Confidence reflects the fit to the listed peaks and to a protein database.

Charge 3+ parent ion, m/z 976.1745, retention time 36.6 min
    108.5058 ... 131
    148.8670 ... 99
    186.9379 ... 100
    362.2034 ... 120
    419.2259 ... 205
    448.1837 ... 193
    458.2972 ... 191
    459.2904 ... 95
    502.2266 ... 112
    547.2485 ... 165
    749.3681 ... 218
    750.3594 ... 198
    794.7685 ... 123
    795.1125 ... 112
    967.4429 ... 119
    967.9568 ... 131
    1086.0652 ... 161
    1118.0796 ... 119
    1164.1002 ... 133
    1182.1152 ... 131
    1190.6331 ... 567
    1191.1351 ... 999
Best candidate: ADFNVPLNEDGVITDDTRIQAALPTIK - 0.60; alternatively another sequence or form - 0.40
Measured neutral mass: 2925.502 Da
Fragment assignments: 1191.1351 = y22 2+ iso1 | 1190.6331 = y22 2+ | 448.1837 = b4 | 458.2972 = y4 | 547.2485 = b5 | 1182.1152 = y22-NH3 2+

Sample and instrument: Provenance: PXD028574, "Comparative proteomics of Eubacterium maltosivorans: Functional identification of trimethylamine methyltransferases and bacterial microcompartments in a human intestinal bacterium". The analysed material came from Eubacterium maltosivorans. Sample conditions: material: cells; medium: basal medium with 2.5 g/L peptone and 2.5 g/L yeast extract; time: late exponential phase. Digestion: trypsin. Instrument = Orbitrap Exploris 480; fragmentation = HCD.